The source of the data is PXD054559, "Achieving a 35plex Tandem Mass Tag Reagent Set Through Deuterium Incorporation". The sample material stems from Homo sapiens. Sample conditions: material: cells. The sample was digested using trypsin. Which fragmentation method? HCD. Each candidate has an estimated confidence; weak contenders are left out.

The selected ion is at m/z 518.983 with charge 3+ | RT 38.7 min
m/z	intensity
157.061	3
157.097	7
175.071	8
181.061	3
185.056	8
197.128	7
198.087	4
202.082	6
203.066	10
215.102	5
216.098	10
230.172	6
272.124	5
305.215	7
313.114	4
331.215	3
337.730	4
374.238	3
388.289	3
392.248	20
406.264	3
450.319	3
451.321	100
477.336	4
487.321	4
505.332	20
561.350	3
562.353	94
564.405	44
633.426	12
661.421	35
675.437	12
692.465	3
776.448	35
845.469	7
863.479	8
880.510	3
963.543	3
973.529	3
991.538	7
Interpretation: (tmtpro)-SLGVDSQIK(tmtpro)
Confidence: very strong, 99%
Matched intensity: 90%
Backbone bonds with an ion: 8 of 8
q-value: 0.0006
Measured neutral mass: 1553.927 Da
Peaks accounted for:
451.321: y1
564.405: y2
692.465: y3
392.248: b1
505.332: b2
562.353: b3
661.421: b4
776.448: b5
863.479: b6
991.538: b7
675.437: y3-17
487.321: b2-18
845.469: b6-18
973.529: b7-18
477.336: a2
633.426: a4
963.543: a7
157.097: GV internal
175.071: DS-28 internal
185.056: DS-18 internal
198.087: SQ-18 internal
203.066: DS internal
215.102: VD internal
216.098: SQ internal
272.124: GVD internal
305.215: whole tag